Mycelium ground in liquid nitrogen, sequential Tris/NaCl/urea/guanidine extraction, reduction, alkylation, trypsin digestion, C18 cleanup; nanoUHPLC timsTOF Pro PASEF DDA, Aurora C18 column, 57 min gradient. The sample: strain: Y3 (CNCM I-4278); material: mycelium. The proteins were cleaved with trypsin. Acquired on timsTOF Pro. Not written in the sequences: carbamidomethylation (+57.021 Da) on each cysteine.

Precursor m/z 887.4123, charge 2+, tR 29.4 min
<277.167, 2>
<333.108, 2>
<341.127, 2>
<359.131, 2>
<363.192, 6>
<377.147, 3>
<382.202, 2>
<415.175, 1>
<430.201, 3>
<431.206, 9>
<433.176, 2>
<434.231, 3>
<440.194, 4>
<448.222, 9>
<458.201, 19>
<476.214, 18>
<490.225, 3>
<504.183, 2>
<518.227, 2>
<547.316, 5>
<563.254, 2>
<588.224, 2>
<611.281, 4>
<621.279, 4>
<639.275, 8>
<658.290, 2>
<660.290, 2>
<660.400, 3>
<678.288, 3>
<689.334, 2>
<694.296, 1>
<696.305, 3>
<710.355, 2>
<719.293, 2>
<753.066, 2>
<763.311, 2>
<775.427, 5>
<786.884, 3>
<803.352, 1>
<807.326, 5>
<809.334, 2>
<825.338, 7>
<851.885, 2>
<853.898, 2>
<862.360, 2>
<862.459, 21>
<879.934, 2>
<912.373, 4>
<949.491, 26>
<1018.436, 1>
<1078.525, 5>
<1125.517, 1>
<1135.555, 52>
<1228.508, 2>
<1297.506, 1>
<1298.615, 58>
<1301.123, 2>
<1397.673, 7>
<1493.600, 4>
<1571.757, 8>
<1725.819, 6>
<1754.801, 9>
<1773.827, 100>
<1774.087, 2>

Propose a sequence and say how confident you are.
{"AMSSVYGESSDLLASTR": 0.99}

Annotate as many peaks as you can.
359.131	b4-H2O
363.192	y3
377.147	b4
434.231	y4
448.222	a5
458.201	b5-H2O
476.214	b5
547.316	y5
611.281	a6
639.275	b6
660.400	y6
678.288	b7-H2O
696.305	b7
775.427	y7
807.326	b8-H2O
825.338	b8
851.885	y16 2+
862.459	y8
912.373	b9
949.491	y9
1078.525	y10
1135.555	y11
1298.615	y12
1397.673	y13
1571.757	y15
1773.827	prec

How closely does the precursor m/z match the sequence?
The m/z should be 887.4198 in theory, so the error is -8.5 ppm.

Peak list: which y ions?
y3, y4, y5, y6, y7, y8, y9, y10, y11, y12, y13, y15 and y16.

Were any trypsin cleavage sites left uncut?
The peptide contains none.

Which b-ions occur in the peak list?
b4, b5, b6, b7, b8 and b9.